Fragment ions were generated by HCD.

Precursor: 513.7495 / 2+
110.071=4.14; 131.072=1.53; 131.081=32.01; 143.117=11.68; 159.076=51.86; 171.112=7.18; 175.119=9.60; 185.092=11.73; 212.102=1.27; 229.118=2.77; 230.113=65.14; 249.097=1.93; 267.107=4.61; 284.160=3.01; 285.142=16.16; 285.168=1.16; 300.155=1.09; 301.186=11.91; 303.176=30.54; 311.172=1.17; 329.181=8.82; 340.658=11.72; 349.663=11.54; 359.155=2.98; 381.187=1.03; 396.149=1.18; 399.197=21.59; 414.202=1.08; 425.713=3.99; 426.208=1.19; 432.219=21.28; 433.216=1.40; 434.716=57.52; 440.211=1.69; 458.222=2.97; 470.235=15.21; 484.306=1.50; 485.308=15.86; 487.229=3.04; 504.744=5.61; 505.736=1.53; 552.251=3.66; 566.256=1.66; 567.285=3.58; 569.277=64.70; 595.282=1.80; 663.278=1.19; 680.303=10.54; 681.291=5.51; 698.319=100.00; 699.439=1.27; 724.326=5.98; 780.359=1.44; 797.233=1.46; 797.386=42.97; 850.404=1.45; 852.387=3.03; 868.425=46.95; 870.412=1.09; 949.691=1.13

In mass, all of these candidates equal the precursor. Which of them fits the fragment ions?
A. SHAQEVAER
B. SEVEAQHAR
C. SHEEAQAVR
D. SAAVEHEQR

Selected: D, SAAVEHEQR.

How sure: 99%
Marked peaks: immonium H at 110.071; a(2)+ at 131.081; int(AV-CO) at 143.117; b(2)+ at 159.076; int(AV) at 171.112; y(1)+ at 175.119; b(3)-H2O+ at 212.102; int(VE) at 229.118; b(3)+ at 230.113; int(EH-H2O) at 249.097; int(EH) at 267.107; y(4)++ at 285.142; y(2)-H2O+ at 285.168; int(AVE) at 300.155; a(4)+ at 301.186; y(2)+ at 303.176; b(4)-H2O+ at 311.172; b(4)+ at 329.181; y(5)-H2O++ at 340.658; y(5)++ at 349.663; int(EHE) at 396.149; y(6)++ at 399.197; y(7)-H2O++ at 425.713; y(3)+ at 432.219; y(7)++ at 434.716; b(5)-H2O+ at 440.211; b(5)+ at 458.222; y(8)++ at 470.235; precursor-H2O++ at 504.744; y(4)-NH3+ at 552.251; a(6)+ at 567.285; y(4)+ at 569.277; b(6)+ at 595.282; y(5)-H2O+ at 680.303; y(5)-NH3+ at 681.291; y(5)+ at 698.319; b(7)+ at 724.326; y(6)-NH3+ at 780.359; y(6)+ at 797.386; b(8)+ at 852.387; y(7)+ at 868.425